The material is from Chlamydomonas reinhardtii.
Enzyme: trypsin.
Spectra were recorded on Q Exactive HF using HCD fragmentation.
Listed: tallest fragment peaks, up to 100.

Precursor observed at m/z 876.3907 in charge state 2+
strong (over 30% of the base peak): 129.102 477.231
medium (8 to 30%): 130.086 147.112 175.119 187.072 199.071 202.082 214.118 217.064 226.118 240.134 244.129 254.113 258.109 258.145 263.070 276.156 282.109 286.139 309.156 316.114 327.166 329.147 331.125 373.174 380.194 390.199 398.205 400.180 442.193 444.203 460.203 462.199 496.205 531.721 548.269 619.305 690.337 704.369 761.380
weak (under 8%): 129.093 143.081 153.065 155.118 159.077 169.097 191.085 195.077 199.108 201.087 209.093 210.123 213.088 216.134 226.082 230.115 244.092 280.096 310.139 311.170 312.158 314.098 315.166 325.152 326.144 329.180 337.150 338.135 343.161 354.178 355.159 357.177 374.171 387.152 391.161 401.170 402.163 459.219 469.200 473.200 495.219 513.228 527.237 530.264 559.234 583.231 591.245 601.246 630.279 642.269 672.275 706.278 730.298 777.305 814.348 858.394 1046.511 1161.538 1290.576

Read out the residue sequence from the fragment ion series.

The precursor's neutral mass is 1750.767 Da, given m/z 876.3907 and charge 2+.

y ladder from the C-terminus, baseline water + proton = 19.018:
y1 147.112: +128.094 = K
y2 276.156: +129.044 = E
y3 390.199: +114.043 = N
y4 477.231: +87.032 = S
y5 548.269: +71.038 = A
y6 619.305: +71.036 = A
y7 690.337: +71.032 = A
y8 761.380: +71.043 = A
y(n) 1046.511: +285.131 = a gap consistent with E + R, or V + W
y(n) 1161.538: +115.027 = D
y(n) 1290.576: +129.038 = E
What is left from the last y ion to MH+: 461.20 = unidentified residues

From the N-terminus, the b series, with one proton (1.007) as its origin:
b2 263.070: +262.063 = a gap consistent with D + M(+15.99), or M + M
b3 391.161: +128.091 = K
b4 462.199: +71.038 = A
b5 591.245: +129.046 = E
b6 706.278: +115.033 = D
b7 777.305: +71.027 = A

Joining the ladders at b 777.305 and y 761.380: 214.10 = a gap consistent with D + V

Putting the steps together: <gap 262.063>KAEDA<gap 214.10>AAAASNEK. This is not a full sequence.

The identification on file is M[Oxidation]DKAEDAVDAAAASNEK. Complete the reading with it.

M[Oxidation]D accounts for the 262.063 gap (calc. 262.062).
VD accounts for the 214.10 gap (calc. 214.095).
Total: 1750.768 Da calculated, 1750.767 Da from the precursor.

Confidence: confident, 99%
Annotation:
  129.102 y1-H2O
  477.231 y4
  258.145 y2-H2O
  390.199 y3
  548.269 y5
  258.109 int(DAA)
  619.305 y6
  398.205 b4-CH4SO
  147.112 y1
  263.070 b2
  373.174 y3-NH3
  329.147 int(DAAA)
  761.380 y8
  130.086 y1-NH3
  462.199 b4
  276.156 y2
  327.166 b3-CH4SO
  690.337 y7
  460.203 y4-NH3
  331.125 int(SNE)
  214.118 int(AAA)
  316.114 int(AED)
  496.205 b9(2+)
  199.071 b2-CH4SO
  286.139 int(DAV)
  531.721 b10(2+)
  777.305 b7
  858.394 y9-H2O
  402.163 int(ASNE)
  387.152 int(AEDA)
  391.161 b3
  642.269 b6-CH4SO
  459.219 y4-H2O
  1161.538 y12
  357.177 int(AVDA)
  329.180 int(KAE)
  1290.576 y13
  591.245 b5
  315.166 int(DKA)
  401.170 int(DAVD)
  1046.511 y11
  311.170 int(KAE-H2O)
  730.298 b15-NH3(2+)
  530.264 y5-H2O
  706.278 b6
  230.115 int(AAS)